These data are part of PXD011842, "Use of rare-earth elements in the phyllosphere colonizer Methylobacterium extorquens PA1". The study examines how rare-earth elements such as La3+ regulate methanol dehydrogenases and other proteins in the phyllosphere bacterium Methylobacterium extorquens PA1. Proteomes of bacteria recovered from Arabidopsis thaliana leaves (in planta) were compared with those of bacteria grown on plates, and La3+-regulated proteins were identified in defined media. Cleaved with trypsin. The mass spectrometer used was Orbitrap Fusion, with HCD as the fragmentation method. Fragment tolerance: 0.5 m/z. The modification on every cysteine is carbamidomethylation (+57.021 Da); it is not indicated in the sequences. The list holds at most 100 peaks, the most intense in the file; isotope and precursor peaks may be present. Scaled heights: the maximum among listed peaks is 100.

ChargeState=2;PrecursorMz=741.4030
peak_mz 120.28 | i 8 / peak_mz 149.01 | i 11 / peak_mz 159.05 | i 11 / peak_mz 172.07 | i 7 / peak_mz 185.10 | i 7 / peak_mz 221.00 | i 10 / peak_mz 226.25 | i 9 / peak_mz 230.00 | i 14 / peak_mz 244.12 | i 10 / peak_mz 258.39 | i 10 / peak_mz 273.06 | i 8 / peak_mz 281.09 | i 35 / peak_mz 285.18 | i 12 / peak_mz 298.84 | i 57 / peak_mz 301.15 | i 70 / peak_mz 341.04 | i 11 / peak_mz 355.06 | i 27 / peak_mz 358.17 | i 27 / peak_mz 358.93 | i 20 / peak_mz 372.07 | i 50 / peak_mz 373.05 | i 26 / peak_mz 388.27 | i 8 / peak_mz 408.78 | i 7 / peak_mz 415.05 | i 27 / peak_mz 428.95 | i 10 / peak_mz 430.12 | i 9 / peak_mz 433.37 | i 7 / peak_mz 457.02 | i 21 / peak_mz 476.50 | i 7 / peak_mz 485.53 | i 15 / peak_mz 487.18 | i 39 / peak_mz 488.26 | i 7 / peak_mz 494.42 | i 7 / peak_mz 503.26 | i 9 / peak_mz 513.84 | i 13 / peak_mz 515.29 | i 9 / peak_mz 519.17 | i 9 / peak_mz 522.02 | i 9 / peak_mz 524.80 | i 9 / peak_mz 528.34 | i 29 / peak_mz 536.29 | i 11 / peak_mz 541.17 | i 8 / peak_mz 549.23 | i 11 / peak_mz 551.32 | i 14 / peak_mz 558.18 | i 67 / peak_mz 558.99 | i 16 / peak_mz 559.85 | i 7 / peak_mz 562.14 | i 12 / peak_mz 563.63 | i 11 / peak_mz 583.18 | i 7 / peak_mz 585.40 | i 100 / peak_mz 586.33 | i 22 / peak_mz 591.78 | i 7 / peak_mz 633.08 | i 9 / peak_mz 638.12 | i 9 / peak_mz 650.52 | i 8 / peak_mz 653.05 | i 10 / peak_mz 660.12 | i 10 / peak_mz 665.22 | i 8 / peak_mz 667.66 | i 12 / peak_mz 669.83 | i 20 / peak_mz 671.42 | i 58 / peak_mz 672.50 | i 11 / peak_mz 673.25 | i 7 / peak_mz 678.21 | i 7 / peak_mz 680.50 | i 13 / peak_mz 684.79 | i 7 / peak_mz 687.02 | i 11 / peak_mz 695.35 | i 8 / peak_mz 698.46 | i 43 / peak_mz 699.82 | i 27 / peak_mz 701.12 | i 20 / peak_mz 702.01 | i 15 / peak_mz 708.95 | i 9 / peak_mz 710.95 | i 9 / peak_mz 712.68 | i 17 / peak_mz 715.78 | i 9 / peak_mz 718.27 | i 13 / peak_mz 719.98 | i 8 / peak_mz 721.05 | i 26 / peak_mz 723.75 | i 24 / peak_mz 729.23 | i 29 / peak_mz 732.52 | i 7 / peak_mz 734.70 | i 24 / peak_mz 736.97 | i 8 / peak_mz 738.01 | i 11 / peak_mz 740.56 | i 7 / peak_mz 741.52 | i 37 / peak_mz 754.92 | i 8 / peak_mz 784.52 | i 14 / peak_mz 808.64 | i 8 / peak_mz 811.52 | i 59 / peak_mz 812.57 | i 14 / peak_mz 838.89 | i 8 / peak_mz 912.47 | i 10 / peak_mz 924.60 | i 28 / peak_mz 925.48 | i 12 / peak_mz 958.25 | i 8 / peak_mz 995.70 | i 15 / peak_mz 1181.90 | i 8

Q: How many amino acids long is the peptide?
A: Residues: 16.

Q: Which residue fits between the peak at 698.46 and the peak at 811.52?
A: The gap is 113.06, which matches leucine or isoleucine (L/I), residue mass 113.08.

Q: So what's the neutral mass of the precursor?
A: 1480.791 Da, which is the difference m/z − 1.00728 multiplied by 2.

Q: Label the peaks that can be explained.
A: 226.25 y2-H2O | 230.00 b2 | 244.12 y2 | 273.06 a3 | 301.15 b3 or y3 | 358.17 y4 | 372.07 b4 | 487.18 b5 | 488.26 b5 13C | 528.34 y6 | 541.17 b6-NH3 | 558.18 b6 | 558.99 b6 13C | 585.40 y7 | 586.33 y7 13C | 671.42 b7 | 672.50 b7 13C | 698.46 y8 | 732.52 precursor-H2O 2+ | 784.52 b8 | 811.52 y9 | 812.57 y9 13C | 924.60 y10 | 925.48 y10 13C | 995.70 y11

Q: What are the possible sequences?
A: (+43.01)-ADAADAILLGAVGGPK (highly likely, 90%)

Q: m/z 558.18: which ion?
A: At m/z 558.18 the ion is b6, which denotes the first 6 residues (ADAADA), charge 1+.

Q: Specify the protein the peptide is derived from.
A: 3-isopropylmalate dehydrogenase (leuB, A0AAX3WA53), residues 64 to 79.

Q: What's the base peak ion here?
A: m/z 585.40 is labelled y7, which refers to the last 7 residues (GAVGGPK), charge 1+.